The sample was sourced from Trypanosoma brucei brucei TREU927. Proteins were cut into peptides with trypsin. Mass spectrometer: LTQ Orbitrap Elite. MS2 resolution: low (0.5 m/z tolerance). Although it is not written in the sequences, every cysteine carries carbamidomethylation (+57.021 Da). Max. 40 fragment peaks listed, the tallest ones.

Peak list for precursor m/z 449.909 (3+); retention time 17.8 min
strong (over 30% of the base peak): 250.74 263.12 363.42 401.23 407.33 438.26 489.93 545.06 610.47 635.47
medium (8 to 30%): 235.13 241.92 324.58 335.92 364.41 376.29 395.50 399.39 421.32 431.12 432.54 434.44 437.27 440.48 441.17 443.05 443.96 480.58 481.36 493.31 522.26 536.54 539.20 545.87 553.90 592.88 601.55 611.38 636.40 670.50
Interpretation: GALQHLLDHSTR (prob. 99%)
Formula: C57H94N20O18; Matched intensity: 36%; Bond coverage: 6 of 11; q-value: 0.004; Protein: Tyrosine decarboxylase (Tb08.26E13.360, Q57X14); Observed mass: 1346.705 Da; Peptide ends: one end was not made by the enzyme; Order taken from the database: G1-A2, L6-D8, S10-R12
Peaks accounted for:
250.74 y4²⁺
363.42 y3
407.33 y10³⁺
421.32 y7²⁺
489.93 y8²⁺
493.31 b9²⁺
553.90 y9²⁺
610.47 y10²⁺